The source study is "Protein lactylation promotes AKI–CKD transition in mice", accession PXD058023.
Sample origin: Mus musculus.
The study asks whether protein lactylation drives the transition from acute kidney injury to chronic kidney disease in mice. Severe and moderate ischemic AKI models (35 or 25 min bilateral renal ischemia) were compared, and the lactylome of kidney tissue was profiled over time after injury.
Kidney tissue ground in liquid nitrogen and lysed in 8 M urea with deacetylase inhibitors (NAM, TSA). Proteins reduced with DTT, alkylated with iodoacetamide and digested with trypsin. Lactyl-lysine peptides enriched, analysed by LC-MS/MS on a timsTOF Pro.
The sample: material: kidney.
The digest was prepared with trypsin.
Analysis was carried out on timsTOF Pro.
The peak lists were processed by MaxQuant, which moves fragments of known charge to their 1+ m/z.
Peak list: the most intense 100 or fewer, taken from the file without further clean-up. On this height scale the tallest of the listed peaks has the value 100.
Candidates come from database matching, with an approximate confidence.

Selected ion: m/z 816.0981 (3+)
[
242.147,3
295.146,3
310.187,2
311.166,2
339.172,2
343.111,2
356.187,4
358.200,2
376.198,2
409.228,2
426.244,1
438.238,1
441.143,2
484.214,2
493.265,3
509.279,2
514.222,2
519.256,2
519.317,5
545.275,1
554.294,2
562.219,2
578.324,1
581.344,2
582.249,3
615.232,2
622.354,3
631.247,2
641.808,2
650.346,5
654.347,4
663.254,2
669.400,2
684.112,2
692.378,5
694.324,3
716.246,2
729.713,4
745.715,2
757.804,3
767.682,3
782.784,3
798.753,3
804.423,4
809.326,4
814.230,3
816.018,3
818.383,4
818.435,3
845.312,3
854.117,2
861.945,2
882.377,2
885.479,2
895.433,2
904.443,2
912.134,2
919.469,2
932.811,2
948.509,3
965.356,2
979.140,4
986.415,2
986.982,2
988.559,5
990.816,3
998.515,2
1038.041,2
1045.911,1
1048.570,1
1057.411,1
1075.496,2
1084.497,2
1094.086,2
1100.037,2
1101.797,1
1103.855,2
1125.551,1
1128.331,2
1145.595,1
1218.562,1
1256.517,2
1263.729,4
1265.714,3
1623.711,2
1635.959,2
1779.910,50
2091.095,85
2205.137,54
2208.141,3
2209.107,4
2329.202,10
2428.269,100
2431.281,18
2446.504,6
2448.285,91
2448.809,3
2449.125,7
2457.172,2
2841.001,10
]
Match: QINPTLGSQEDFKDLLQSAKK[hydroxyisobutyryl] 30%; alternatively QINPTLGSQEDFKDLLQSAK[hydroxyisobutyryl]K 10%; alternatively other 60%
The doubt is over which residue is modified.
Measured neutral mass: 2445.272 Da
Annotated peaks (top candidate): b2 at 242.147, b3-NH3 at 339.172, b3 at 356.187, y4 at 519.317, b5 at 554.294, b6-NH3 at 650.346, y13^2+ at 818.435, y14^2+ at 861.945, y8 at 988.559, y19-H2O^2+ at 1094.086, y10 at 1263.729, y15 at 1779.910, y18 at 2091.095, y19 at 2205.137